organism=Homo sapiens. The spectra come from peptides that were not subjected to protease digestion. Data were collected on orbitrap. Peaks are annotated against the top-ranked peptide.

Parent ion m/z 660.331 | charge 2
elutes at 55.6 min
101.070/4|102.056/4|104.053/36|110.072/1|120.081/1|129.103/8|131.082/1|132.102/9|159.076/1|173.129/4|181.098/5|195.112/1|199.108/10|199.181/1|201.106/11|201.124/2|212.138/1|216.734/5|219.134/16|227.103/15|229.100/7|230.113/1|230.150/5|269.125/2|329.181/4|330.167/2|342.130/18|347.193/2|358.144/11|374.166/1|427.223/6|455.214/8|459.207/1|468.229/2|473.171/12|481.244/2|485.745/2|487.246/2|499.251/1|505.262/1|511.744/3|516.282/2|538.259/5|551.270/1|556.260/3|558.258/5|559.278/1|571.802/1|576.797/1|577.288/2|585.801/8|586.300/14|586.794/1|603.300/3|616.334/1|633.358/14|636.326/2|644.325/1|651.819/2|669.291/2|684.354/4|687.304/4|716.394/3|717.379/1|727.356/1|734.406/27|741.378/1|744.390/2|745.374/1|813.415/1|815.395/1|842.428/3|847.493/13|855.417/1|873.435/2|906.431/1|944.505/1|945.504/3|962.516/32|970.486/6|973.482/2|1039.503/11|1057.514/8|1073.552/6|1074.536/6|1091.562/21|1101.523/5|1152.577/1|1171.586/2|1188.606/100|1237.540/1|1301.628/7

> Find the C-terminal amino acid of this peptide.
Residue: leucine or isoleucine (L/I).

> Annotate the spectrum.
y1: 132.102
y2: 219.134
y3: 347.193
y5: 505.262
y6: 633.358
y7: 734.406
y8: 847.493
y9: 962.516
y10: 1091.562
y11: 1188.606
b2: 229.100
b3: 358.144
b4: 473.171
b6: 687.304
b7: 815.395
b10: 1101.523
b10^2: 551.270
y2-H2O: 201.124
y3-H2O: 329.181
y3-NH3: 330.167
y6-NH3: 616.334
y7-H2O: 716.394
y7-NH3: 717.379
y9-H2O: 944.505
y10-H2O: 1073.552
y10-NH3: 1074.536
y11-NH3: 1171.586
y11-H2O^2: 585.801
y11-NH3^2: 586.300
b6-H2O: 669.291
a2: 201.106
prec-NH3^2: 651.819
internal GT-CO: 131.082
internal GT: 159.076
internal PE-CO: 199.108
internal TK-H2O: 212.138
internal PE: 227.103
internal TQ: 230.113
internal TK: 230.150
internal PED: 342.130
internal GTQS: 374.166
internal PEDI: 455.214
internal EDIT: 459.207
internal PEDIT: 556.260
internal PEDITK: 684.354
Q immonium: 101.070
E immonium: 102.056
M immonium: 104.053

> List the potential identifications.
MPEDITKGTQSL, probability 99%

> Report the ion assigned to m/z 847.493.
The ion observed at m/z 847.493 is y8. It represents the last 8 residues (ITKGTQSL), charge 1+.

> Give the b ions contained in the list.
b2, b3, b4, b6, b7 and b10.

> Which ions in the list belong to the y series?
y1, y2, y3, y5, y6, y7, y8, y9, y10 and y11.